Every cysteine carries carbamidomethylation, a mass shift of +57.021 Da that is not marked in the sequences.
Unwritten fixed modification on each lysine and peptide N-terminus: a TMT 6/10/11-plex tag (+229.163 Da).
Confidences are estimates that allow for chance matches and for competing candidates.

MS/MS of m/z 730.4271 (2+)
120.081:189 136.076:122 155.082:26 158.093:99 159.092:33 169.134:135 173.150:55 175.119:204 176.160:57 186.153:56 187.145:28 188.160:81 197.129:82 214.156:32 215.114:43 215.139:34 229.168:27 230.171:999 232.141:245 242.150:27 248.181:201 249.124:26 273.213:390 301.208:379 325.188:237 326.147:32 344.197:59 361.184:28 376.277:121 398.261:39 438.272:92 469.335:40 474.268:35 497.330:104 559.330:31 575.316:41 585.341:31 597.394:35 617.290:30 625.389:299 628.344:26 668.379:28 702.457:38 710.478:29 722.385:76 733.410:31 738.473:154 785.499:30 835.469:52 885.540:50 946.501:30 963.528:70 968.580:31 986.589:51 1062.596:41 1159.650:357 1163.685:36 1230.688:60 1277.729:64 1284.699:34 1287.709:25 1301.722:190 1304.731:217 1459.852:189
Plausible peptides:
- APVQLFTLEGR: 0.99
Formula: C64[13C]4H111N16[15N]O18
Theoretical neutral mass: 1458.8398 Da
Precursor error: -0.1 ppm
Matched intensity: 75%
Order not shown by the fragments: none
Assigned peaks:
120.081 imm. F
158.093 y1-NH3
169.134 int(PV-CO)
175.119 y1
187.145 int(TL-CO)
197.129 int(PV)
214.156 int(QL-CO)
215.114 y2-NH3
215.139 int(TL)
230.171 intact tag
232.141 y2
242.150 int(QL)
249.124 int(FT)
273.213 a1
301.208 b1
325.188 int(PVQ)
361.184 y3
398.261 b2
438.272 int(PVQL)
469.335 a3
474.268 y4
497.330 b3
575.316 y5
585.341 int(PVQLF)
597.394 a4
625.389 b4
710.478 a5
722.385 y6
738.473 b5
835.469 y7
885.540 b6
946.501 y8-NH3
963.528 y8
968.580 b7-H2O
986.589 b7
1062.596 y9
1159.650 y10
1459.852 prec

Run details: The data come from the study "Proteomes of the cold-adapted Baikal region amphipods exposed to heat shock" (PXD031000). Sample conditions: organism: Eulimnogammarus verrucosus; material: whole body; mixed conditions: heat shock (24.6 °C, 24 h), control 6 °C before and after exposition, pooled reference. Proteins were cut into peptides with trypsin. The instrument was Q Exactive. Fragments with a clear isotope pattern were recalculated as singly charged ions.